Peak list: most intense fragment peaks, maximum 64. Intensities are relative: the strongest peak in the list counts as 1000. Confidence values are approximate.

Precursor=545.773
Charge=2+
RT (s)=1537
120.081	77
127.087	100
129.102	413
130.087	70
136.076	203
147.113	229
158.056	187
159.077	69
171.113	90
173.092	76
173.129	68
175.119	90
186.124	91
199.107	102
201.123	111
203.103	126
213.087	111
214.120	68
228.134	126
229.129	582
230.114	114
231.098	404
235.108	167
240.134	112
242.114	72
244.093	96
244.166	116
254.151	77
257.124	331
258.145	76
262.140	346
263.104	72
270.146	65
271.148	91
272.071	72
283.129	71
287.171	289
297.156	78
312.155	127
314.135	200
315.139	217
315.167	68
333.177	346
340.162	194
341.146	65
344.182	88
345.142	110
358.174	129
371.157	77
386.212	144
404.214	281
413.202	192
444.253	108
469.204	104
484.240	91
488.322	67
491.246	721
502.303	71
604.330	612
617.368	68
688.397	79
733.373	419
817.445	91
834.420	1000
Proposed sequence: (+43.01)-GGVTEISAADK - 0.99
Chemical formula: C44H75N13O19; Calculated monoisotopic mass: 1089.5302 Da; Explained intensity: 66%; Backbone bonds with an ion: 9 of 10; Organism: Homo sapiens; Neutral mass: 1089.531 Da
Peak labels: y1-18 129.102; y1-17 130.087; y1 147.113; b2 158.056; int. SA 159.077; int. VT-28 173.129; int. VT 201.123; int. TE-28 203.103; int. TE-18 213.087; a3 229.129; int. SAA 230.114; int. TE 231.098; int. GVT-18 240.134; b3 257.124; int. GVT 258.145; y2 262.140; y3-18 315.167; y3 333.177; b4-18 340.162; int. TEI 344.182; int. SAAD 345.142; b4 358.174; y4 404.214; b5-18 469.204; y5 491.246; y6 604.330; y7 733.373; y8 834.420

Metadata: Sample origin: Homo sapiens. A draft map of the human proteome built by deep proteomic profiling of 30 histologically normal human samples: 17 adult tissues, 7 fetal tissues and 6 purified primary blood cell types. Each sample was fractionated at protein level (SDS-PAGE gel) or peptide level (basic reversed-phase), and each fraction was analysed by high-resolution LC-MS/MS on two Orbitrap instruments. Sample details: clinical group: histologically normal; time: adult; material: monocytes; extract: basic reversed-phase peptide fractionation; method: basic reversed-phase fractionation, LTQ Orbitrap Elite; fraction: 11. Cleavage enzyme: trypsin. Fragmentation used: HCD.